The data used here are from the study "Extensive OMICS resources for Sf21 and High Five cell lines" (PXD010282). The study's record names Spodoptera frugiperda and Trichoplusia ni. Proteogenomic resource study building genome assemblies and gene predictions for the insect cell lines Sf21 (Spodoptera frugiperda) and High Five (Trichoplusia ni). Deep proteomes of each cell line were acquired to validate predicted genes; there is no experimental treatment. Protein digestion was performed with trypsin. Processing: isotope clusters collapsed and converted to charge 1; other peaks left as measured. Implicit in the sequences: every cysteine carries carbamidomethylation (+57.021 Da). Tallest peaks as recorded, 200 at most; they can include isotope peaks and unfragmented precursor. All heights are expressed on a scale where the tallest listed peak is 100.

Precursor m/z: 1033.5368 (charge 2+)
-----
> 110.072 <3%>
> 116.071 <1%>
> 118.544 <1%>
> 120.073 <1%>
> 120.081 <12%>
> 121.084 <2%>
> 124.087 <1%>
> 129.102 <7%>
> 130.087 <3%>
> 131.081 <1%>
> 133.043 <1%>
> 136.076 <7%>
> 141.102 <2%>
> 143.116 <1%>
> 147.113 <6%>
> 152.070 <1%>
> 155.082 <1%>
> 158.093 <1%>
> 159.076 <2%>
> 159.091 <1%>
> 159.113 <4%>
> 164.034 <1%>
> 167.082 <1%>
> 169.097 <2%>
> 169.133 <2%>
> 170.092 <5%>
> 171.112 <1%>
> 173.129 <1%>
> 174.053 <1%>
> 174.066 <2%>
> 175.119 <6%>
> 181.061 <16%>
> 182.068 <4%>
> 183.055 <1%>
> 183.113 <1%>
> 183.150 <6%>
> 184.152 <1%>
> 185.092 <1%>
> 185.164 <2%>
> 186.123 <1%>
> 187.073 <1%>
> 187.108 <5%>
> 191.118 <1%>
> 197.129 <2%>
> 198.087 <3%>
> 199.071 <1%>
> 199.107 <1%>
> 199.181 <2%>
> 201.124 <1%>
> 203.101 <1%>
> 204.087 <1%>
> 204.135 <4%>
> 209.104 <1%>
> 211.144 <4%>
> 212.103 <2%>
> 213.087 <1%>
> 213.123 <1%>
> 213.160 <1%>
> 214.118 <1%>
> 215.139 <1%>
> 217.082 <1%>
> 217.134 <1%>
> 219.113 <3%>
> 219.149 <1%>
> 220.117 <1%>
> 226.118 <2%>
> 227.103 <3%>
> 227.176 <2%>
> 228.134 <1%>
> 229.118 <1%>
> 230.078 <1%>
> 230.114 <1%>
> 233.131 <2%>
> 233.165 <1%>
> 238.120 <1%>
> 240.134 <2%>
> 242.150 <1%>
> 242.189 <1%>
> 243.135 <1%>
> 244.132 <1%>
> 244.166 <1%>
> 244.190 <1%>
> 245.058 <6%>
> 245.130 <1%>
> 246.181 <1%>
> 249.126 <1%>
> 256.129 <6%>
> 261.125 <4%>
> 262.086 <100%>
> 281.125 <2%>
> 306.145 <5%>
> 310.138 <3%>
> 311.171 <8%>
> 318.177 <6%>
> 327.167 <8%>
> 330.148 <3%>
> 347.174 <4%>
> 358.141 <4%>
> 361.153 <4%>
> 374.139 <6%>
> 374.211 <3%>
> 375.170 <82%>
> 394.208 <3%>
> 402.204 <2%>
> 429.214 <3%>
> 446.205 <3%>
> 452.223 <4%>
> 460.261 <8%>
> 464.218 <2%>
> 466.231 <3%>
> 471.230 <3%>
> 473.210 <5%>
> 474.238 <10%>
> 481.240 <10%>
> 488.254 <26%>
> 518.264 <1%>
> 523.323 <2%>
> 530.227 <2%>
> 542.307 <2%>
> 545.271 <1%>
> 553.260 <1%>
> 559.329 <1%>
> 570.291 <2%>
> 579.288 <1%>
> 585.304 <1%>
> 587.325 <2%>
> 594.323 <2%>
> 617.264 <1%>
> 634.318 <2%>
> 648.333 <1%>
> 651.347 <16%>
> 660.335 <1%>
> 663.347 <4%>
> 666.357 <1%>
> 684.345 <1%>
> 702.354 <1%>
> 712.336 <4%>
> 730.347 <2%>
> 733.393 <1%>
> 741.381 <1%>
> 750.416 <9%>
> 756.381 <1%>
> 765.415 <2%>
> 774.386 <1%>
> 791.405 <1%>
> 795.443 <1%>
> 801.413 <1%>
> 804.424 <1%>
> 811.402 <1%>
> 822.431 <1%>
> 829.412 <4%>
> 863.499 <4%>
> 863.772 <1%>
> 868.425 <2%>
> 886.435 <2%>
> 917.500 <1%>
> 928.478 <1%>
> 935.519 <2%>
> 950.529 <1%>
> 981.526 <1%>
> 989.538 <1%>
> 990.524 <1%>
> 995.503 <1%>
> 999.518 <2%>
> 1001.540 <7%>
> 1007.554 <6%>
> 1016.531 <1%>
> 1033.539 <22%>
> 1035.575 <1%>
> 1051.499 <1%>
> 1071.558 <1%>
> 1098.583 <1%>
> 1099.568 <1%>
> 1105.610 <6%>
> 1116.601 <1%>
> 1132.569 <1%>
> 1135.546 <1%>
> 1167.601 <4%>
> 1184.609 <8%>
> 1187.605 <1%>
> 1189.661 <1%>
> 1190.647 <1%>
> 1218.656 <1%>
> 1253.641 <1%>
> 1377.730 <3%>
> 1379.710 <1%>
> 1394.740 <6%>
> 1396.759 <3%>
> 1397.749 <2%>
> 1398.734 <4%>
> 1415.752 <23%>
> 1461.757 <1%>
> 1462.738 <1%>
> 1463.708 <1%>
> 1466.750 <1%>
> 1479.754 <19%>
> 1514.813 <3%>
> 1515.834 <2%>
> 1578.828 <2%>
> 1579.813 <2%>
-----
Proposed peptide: NM[Oxidation]IIVPEM[Oxidation]VGSIVGIYNGK
Certainty: confident, 99%
Error: +0.1 ppm; Matched intensity: 64%; Order not shown by the fragments: N1-M2, P6-V9
What each peak is: 129.102 y1-H2O, 130.087 y1-NH3, 136.076 Y immonium, 143.116 internal-GI-CO, 147.113 y1, 169.133 internal-VP-CO, 171.112 internal-GI, 173.129 internal-SI-CO, 183.113 internal-SI-H2O, 185.164 internal-IV-CO, 186.123 y2-H2O, 187.108 y2-NH3, 197.129 internal-VP, 198.087 b2-CH4SO, 199.107 internal-PE-CO, 199.181 internal-II-CO, 201.124 internal-SI, 204.135 y2, 213.160 internal-IV, 227.103 internal-PE, 227.176 internal-II, 233.131 internal-M[Oxidation]I-CO, 245.058 b2-NH3, 261.125 internal-M[Oxidation]I, 262.086 b2, 311.171 b3-CH4SO, 318.177 y3, 347.174 a3, 358.141 b3-NH3, 374.139 internal-PEM[Oxidation], 374.211 internal-M[Oxidation]II, 375.170 b3, 460.261 a4, 464.218 y4-NH3, 471.230 b4-NH3, 473.210 internal-VPEM[Oxidation], 481.240 y4, 488.254 b4, 523.323 b5-CH4SO, 530.227 internal-PEM[Oxidation]VG, 559.329 a5, 570.291 b5-NH3, 587.325 b5, 594.323 y5, 617.264 internal-PEM[Oxidation]VGS, 634.318 y6-NH3, 651.347 y6, 733.393 y7-NH3, 750.416 y7, 863.499 y8, 950.529 y9, 989.538 y10-H2O, 990.524 y10-NH3, 1001.540 precursor-CH4SO 2+, 1007.554 y10, 1033.539 precursor 2+, 1189.661 y12-CH4SO, 1415.752 y14-CH4SO, 1462.738 y14-NH3, 1479.754 y14, 1514.813 y15-CH4SO, 1578.828 y15